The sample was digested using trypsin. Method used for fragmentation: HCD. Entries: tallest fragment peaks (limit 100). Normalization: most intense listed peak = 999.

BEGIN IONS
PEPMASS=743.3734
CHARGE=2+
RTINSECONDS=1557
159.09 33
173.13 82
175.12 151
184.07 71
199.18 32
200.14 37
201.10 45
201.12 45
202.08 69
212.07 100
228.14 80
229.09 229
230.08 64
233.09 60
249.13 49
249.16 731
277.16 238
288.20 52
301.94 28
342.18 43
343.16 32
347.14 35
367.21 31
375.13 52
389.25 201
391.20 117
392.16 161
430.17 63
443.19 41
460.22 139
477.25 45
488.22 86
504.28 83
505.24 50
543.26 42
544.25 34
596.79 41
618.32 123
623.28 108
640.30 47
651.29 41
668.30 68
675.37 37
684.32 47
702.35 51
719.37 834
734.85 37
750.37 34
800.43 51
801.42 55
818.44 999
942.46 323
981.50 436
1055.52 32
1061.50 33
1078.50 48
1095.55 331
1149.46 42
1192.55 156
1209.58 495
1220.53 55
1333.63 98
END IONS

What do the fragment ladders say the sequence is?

For the precursor at m/z 743.3734 in charge state 2+, the neutral mass is 1484.732 Da.

y ions read from the C-terminal end; the starting point is water plus a proton (19.018):
y1 175.12: +156.10 = R
y2 288.20: +113.08 = L/I
y3 389.25: +101.05 = T
y4 504.28: +115.03 = D
y5 618.32: +114.04 = N
y6 719.37: +101.05 = T
y7 818.44: +99.07 = V
y8 981.50: +163.06 = Y
y9 1095.55: +114.05 = N
y10 1209.58: +114.03 = N
The whole peptide (MH+) lies 276.16 above the last y ion, matching possibly L/I + Y (order not shown)

b series read N-terminus first; origin at a proton (1.007):
b2 277.16: +276.15 = possibly L/I + Y (order not shown)
b3 391.20: +114.04 = N
b4 505.24: +114.04 = N
b5 668.30: +163.06 = Y

These singly charged ions give only part of the sequence: [276.15]NNYVTNDTLR. Leu and Ile weigh the same, so both are written L.

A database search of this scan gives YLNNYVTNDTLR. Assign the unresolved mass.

Gap 276.15 -> YL (276.147)
Peptide mass: 1484.726 Da (calculated).

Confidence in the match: 99%
What each peak is: VT-CO internal = 173.13, y(1) = 175.12, LN-CO internal = 200.14, NN-CO internal = 201.10, VT internal = 201.12, ND-CO internal = 202.08, LN internal = 228.14, NN internal = 229.09, ND internal = 230.08, a(2) = 249.16, b(2) = 277.16, y(2) = 288.20, LNN internal = 342.18, y(3) = 389.25, b(3) = 391.20, NNY internal = 392.16, a(4) = 477.25, b(4)-NH3 = 488.22, y(4) = 504.28, b(4) = 505.24, y(5) = 618.32, b(5)-NH3 = 651.29, b(5) = 668.30, y(6)-NH3 = 702.35, y(6) = 719.37, prec-NH3++ = 734.85, y(7)-H2O = 800.43, y(7)-NH3 = 801.42, y(7) = 818.44, y(8) = 981.50, y(9) = 1095.55, y(10)-NH3 = 1192.55, y(10) = 1209.58